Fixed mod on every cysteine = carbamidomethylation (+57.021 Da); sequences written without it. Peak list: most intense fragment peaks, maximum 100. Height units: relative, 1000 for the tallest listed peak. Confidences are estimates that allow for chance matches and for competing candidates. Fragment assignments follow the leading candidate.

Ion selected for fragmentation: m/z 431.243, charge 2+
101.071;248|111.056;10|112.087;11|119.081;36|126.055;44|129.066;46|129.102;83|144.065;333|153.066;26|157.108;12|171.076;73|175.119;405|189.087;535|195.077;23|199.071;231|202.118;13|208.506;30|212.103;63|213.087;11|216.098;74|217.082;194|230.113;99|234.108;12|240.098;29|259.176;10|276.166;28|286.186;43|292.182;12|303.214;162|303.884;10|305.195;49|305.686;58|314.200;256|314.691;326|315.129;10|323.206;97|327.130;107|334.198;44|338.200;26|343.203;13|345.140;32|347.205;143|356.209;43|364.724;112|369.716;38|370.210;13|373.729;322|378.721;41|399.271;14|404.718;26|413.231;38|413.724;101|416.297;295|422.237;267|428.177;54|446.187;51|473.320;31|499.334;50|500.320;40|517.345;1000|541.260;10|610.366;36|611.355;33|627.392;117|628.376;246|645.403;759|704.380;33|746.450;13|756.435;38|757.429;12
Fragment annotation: {"immonium Q": 101.071, "immonium R-NH3": 112.087, "y1-H2O": 157.108, "y1": 175.119, "a2": 189.087, "b2-H2O": 199.071, "internal-TQ-CO": 202.118, "internal-TQ-H2O": 212.103, "b2": 217.082, "internal-TQ": 230.113, "y4(2+)": 259.176, "y2-NH3": 286.186, "y2": 303.214, "y5-H2O(2+)": 314.200, "y5-NH3(2+)": 314.691, "y5(2+)": 323.206, "b3-H2O": 327.130, "b3": 345.140, "y6-H2O(2+)": 364.724, "y6(2+)": 373.729, "y3-NH3": 399.271, "y3": 416.297, "prec-H2O(2+)": 422.237, "b4-H2O": 428.177, "b4": 446.187, "y4-H2O": 499.334, "y4-NH3": 500.320, "y4": 517.345, "b5-H2O": 541.260, "y5-H2O": 627.392, "y5-NH3": 628.376, "y5": 645.403, "y6": 746.450}
Likeliest peptide: DTQTLKR, probability 0.99
Modifications: none
Molecular formula: C35H64N12O13
Monoisotopic mass: 860.4716 Da
Matched intensity: 78%
Bond coverage: 6 of 6
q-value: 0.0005
Protein: N-acetyltaurine hydrolase (PTER, Q96BW5)
Position in protein: 106-112
Species: Homo sapiens
Measured neutral mass: 860.471 Da
Order not fixed by the main ion series: none

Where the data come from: Sample organism: Homo sapiens. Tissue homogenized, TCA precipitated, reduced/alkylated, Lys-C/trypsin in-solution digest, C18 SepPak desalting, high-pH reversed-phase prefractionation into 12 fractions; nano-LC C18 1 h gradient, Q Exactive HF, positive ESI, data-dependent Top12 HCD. Enzymatic digestion was performed using trypsin. Method used for fragmentation: HCD.